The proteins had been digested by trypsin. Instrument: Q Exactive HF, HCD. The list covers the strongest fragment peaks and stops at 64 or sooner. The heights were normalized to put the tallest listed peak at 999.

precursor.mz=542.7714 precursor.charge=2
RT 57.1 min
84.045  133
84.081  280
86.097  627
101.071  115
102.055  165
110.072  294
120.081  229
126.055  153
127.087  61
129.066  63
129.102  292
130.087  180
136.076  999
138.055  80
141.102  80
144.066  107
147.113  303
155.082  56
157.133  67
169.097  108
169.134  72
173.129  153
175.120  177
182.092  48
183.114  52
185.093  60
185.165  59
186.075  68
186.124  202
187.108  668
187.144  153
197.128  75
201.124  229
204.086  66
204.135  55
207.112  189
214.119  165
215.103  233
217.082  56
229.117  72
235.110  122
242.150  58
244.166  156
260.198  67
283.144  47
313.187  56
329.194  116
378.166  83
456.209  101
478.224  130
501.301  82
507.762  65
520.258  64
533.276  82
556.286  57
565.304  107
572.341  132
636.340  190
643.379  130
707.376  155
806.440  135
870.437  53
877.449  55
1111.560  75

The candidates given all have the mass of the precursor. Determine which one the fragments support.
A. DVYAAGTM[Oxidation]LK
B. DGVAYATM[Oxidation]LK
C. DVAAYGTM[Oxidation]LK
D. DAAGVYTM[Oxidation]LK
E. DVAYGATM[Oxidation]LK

The answer is A. b and y ions matched: 8 for A, 2 for B, 5 for C, 2 for D and 5 for E.

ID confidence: 99%
Marked peaks: y1 (147.113) | y2 (260.198) | y5 (565.304) | y6 (636.340) | y7 (707.376) | y8 (870.437) | b2 (215.103) | b3 (378.166) | y1-H2O (129.102) | y1-NH3 (130.087) | y5-CH4SO (501.301) | y6-CH4SO (572.341) | y7-CH4SO (643.379) | y8-CH4SO (806.440) | a2 (187.108) | immonium K-NH3 (84.081) | immonium L/I (86.097) | immonium Y (136.076)